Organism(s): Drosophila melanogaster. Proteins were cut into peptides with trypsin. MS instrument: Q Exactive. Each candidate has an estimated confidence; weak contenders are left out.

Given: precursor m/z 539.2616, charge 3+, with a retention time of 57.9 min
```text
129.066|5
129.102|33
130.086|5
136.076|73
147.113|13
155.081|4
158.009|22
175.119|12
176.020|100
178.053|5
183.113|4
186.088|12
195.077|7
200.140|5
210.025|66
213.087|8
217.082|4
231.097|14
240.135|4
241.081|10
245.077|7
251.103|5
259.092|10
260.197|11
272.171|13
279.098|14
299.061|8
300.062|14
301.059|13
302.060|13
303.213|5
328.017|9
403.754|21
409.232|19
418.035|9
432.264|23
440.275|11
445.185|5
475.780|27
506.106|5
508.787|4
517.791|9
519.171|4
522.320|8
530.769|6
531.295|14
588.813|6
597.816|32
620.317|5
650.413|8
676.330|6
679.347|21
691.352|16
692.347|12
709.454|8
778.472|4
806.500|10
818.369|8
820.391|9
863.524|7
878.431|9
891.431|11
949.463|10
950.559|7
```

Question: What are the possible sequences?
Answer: EEYDESGPGIVHRK
Est. probability: 99%
Not ruled out: nothing close

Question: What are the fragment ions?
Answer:
m/z 129.102: y1-H2O
m/z 130.086: y1-NH3
m/z 136.076: immonium Y
m/z 147.113: y1
m/z 231.097: a2
m/z 241.081: b2-H2O
m/z 259.092: b2
m/z 303.213: y2
m/z 403.754: y7++
m/z 432.264: y8++
m/z 440.275: y3
m/z 475.780: y9++
m/z 519.171: b4-H2O
m/z 522.320: y4-NH3
m/z 531.295: y10-H2O++
m/z 588.813: y11-H2O++
m/z 597.816: y11++
m/z 679.347: y12++
m/z 709.454: y6
m/z 806.500: y7
m/z 863.524: y8
m/z 950.559: y9

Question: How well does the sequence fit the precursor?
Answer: By calculation the m/z is 539.2619, which means an error of -0.5 ppm.